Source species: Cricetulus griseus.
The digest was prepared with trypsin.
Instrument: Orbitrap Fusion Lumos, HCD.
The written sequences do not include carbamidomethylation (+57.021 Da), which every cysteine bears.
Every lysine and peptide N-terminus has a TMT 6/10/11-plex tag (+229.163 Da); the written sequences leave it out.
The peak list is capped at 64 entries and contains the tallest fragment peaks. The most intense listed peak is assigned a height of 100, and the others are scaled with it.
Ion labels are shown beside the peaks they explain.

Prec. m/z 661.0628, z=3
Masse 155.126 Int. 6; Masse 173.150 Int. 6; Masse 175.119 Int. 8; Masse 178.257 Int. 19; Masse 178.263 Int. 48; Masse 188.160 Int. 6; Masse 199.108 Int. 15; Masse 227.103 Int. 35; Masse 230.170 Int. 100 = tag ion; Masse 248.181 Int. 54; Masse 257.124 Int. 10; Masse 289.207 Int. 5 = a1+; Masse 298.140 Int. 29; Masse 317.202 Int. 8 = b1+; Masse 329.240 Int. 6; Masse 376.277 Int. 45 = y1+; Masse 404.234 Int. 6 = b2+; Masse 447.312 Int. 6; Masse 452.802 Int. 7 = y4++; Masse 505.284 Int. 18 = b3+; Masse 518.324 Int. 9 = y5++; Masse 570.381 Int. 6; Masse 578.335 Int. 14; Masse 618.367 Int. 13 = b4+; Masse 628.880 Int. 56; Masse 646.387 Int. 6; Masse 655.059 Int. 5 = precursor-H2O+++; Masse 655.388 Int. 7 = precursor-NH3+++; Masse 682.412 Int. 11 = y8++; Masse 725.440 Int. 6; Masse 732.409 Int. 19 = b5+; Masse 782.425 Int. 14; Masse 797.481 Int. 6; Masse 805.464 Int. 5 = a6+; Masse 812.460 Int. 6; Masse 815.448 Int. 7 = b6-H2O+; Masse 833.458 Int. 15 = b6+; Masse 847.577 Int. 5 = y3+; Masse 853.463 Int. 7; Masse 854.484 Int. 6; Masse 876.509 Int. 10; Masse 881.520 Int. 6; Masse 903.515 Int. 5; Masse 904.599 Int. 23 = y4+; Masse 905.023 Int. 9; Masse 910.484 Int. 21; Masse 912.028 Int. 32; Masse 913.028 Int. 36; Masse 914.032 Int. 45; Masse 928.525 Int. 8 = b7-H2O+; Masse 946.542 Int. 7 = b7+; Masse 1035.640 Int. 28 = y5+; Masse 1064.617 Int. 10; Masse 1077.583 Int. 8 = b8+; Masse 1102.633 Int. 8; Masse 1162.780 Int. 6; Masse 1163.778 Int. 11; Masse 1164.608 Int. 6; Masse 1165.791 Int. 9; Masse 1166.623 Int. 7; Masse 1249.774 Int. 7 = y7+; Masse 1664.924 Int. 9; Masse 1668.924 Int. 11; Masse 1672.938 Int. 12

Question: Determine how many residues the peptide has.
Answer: Number of residues: 12.

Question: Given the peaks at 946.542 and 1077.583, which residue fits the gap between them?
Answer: Spacing 131.041 -> methionine (M), residue mass 131.040.

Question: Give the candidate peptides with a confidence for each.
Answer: SSTINTIMGNKK
Confidence: very strong, 99%

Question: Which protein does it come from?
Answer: Large subunit GTPase 1 homolog (Lsg1, G3GSI7), residues 390 to 401 (not unique: other genes encoding it, 1).

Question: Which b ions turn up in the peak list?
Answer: b1, b2, b3, b4, b5, b6, b7 and b8.

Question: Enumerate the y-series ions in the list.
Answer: y1, y3, y4, y5, y7 and y8.